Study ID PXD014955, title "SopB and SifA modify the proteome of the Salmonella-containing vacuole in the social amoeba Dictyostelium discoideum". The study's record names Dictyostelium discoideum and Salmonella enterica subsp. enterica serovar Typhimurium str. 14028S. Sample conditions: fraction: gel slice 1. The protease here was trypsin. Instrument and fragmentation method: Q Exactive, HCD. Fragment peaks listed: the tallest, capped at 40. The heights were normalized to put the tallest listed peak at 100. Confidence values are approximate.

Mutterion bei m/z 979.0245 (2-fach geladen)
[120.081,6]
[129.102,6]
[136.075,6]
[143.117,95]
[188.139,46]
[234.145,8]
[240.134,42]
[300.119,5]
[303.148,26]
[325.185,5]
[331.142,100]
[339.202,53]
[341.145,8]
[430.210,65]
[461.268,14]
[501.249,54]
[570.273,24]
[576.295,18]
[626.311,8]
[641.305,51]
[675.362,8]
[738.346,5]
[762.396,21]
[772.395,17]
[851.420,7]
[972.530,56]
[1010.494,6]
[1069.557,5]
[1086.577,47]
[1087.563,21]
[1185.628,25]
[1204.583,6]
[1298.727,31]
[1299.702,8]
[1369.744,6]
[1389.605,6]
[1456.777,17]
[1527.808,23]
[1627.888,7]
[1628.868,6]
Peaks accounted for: 234.145 = y2 +SK, 461.268 = y4 +NI, 576.295 = y5 +D, 675.362 = y6 +V, 762.396 = y7 +S, 972.530 = y9 +PL, 1086.577 = y10 +N, 1185.628 = y11 +V, 1298.727 = y12 +L, 1369.744 = y13 +A, 1456.777 = y14 +S, 1527.808 = y15 +A, 331.142 = b2 +(+57.02)-LC(+57.02), 430.210 = b3 +V, 501.249 = b4 +A, 772.395 = b7 +SAL, 129.102 = y1-H2O, 1069.557 = y10-NH3, 570.273 = b5-H2O, 641.305 = b6-H2O, 143.117 = a1, 303.148 = a2, 325.185 = internal NPL, 626.311 = internal PLSVDN
First choice: (+57.02)-LC(+57.02)VASALVNPLSVDNISK (0.90)
Elemental formula: C84H145N23O28S
Monoisotopic mass: 1956.0350 Da
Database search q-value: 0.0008
Protein match: Transmembrane protein (DDB_G0288635, Q54IN0)
Residues: 76-93
Species: Dictyostelium discoideum
Order not shown by the fragments: L1-C2, P10-L11, N15-I16, S17-K18